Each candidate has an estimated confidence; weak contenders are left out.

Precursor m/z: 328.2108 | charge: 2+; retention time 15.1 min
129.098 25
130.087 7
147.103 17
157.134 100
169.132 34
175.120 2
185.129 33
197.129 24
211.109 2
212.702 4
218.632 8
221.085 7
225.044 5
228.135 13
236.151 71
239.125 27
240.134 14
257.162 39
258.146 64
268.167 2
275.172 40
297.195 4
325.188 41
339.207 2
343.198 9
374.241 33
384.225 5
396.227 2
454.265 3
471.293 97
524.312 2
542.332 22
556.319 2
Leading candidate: AIPGVAK
Chance of being right: 0.80
Close rivals: none
Assignments: y1-NH3 130.087, a2 157.134, b2 185.129, internal GVA 228.135, y5²⁺ 236.151, internal IPG 268.167, internal PGVA 325.188, b4 339.207, y4 374.241, y5-NH3 454.265, y5 471.293

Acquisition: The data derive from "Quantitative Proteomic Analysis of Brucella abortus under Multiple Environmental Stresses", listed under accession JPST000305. Sample origin: Brucella abortus. Cells were washed, sonicated in lysis buffer, then proteins were reduced, alkylated and trypsin-digested in solution. Nano-LC C18, 195 min gradient, Q Exactive HF, data-dependent top-15 HCD, label-free quantification with Proteome Discoverer/SEQUEST. The digesting enzyme was trypsin.